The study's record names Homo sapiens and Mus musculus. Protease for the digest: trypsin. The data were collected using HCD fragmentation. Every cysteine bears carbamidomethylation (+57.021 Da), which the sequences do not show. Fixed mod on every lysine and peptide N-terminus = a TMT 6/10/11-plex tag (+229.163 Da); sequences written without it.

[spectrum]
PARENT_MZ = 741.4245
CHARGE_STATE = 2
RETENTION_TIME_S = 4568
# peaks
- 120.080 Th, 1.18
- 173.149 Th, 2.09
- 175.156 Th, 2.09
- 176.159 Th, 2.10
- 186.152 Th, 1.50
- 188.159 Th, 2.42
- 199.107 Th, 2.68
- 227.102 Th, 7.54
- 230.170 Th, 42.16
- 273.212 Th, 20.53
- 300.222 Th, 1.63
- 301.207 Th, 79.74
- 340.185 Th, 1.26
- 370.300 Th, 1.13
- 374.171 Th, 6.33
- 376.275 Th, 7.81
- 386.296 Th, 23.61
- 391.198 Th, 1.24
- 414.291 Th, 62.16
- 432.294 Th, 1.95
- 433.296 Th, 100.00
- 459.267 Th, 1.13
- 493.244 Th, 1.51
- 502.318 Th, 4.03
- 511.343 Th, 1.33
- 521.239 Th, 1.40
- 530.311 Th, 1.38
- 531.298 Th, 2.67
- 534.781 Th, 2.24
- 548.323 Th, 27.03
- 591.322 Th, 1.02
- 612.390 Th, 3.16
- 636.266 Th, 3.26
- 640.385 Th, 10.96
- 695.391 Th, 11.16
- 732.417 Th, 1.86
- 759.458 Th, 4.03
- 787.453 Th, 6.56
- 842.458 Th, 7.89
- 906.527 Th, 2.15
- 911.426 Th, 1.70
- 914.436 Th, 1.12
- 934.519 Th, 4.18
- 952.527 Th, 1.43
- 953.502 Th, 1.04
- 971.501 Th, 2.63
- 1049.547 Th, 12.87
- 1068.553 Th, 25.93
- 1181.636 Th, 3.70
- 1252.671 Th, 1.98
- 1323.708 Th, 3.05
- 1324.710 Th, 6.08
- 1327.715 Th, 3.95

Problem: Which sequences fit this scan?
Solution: ALPEFFN(deam)GK 0.99

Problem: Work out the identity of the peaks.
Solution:
immonium F	120.080
int(PE-CO)	199.107
int(PE)	227.102
tag ion	230.170
a_1+	273.212
b_1+	301.207
int(LPE)	340.185
int(PEF)	374.171
y_1+	376.275
a_2+	386.296
b_2+	414.291
y_2+	433.296
b_3+	511.343
int(PEFF)	521.239
y_3-H2O+	530.311
y_3-NH3+	531.298
y_7++	534.781
y_3+	548.323
y_8++	591.322
a_4+	612.390
int(PEFFN(deam))	636.266
b_4+	640.385
y_4+	695.391
precursor-H2O++	732.417
a_5+	759.458
b_5+	787.453
y_5+	842.458
a_6+	906.527
b_6+	934.519
y_6+	971.501
b_7+	1049.547
y_7+	1068.553
y_8+	1181.636

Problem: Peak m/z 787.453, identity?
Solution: The ion observed at m/z 787.453 is b_5+. It represents the first 5 residues (ALPEF), charge 1+.

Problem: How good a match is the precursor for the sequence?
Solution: Error in ppm: +0.9 (calculated m/z 741.4239).